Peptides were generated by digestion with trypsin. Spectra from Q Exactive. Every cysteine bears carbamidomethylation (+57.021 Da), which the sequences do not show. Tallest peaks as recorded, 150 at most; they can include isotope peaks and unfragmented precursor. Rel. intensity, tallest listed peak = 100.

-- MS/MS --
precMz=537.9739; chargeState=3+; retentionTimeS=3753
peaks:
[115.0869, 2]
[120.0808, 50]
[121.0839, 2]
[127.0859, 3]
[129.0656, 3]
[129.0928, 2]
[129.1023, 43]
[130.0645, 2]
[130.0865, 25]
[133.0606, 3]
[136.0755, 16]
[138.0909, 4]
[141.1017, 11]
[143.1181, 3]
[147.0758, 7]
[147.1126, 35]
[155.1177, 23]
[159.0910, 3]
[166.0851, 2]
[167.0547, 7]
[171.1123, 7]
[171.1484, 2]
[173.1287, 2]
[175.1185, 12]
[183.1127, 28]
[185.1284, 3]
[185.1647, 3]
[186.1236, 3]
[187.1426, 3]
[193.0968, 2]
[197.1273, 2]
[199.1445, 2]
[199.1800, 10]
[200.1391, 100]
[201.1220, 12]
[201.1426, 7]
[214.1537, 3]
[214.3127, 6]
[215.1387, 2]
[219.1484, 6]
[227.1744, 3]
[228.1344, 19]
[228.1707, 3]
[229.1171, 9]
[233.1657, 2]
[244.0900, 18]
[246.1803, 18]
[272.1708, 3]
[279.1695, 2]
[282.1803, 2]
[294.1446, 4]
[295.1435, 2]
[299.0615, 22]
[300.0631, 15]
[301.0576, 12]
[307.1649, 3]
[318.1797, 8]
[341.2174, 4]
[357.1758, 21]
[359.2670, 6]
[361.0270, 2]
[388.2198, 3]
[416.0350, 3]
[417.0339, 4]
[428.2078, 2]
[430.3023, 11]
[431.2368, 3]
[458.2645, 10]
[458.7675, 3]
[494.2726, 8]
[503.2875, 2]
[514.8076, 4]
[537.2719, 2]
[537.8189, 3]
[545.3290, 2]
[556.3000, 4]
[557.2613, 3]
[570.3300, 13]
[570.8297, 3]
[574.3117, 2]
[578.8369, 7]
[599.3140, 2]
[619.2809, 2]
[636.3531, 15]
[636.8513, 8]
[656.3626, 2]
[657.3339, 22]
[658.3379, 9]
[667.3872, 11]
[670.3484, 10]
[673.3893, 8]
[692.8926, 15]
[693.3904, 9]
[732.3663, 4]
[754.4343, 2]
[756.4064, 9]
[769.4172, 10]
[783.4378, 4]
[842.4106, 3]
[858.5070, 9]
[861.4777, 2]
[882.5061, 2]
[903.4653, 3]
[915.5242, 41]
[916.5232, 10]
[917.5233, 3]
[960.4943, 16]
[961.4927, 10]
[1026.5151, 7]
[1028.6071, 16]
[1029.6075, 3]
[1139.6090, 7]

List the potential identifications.
NLLDQLGGKQDALVK - 0.99

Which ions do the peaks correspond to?
y1-H2O = 129.1023, y1-NH3 = 130.0865, y1 = 147.1126, a2 = 200.1391, a2 isotope = 201.1426, b2 = 228.1344, y2-H2O = 228.1707, y2 = 246.1803, b3 = 341.2174, int LDQ = 357.1758, y3 = 359.2670, y4 = 430.3023, y9++ = 458.2645, y9++ isotope = 458.7675, y10++ = 514.8076, y5 = 545.3290, y11-NH3++ = 570.3300, y11-NH3++ isotope = 570.8297, y11++ = 578.8369, y12++ = 636.3531, y12++ isotope = 636.8513, y6-NH3 = 656.3626, y6 = 673.3893, y13++ = 692.8926, y13++ isotope = 693.3904, y8 = 858.5070, y9 = 915.5242, y9 isotope = 916.5232, y9 2nd isotope = 917.5233, y10 = 1028.6071, y10 isotope = 1029.6075

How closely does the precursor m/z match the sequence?
The calculated m/z is 537.9737, so the error is +0.4 ppm.

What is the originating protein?
GPI transamidase component PIG-S (DPMN_167183, A0A9D4F096), residues 80 to 94.